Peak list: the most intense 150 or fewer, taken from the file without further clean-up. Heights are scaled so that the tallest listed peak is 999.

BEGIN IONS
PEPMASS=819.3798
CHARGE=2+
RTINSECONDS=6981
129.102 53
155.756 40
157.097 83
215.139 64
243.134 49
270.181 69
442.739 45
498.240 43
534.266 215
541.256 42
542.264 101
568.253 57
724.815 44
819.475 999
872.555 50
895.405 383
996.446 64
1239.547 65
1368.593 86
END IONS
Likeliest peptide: GVIENETPTEEEYK
Probability correct: 90%
Could also be: none found
Modified residues: none | Formula: C70H108N16O29 | Calculated mass: 1636.7468 Da | Mass error: -1.1 ppm | Explained intensity: 38% | Bonds covered: 6 of 13 | Protein: Methyltransferase domain-containing protein (TRIADDRAFT_61334, B3SAP7) | Position in protein: 222-235 | Order not fixed by the main ion series: G1-V2, N5-E6, P8-E10, E11-K14
Fragment ions:
129.102: a2
157.097: b2
215.139: IE-CO internal
243.134: IE internal
270.181: b3
568.253: y4
895.405: y7
996.446: y8
1239.547: y10
1368.593: y11

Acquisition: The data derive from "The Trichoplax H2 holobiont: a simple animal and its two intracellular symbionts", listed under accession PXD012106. Sample: Trichoplax sp. H2. Recorded for this sample: material: whole animals. Protease used: trypsin. Instrument used: Q Exactive. Fragmentation used: HCD.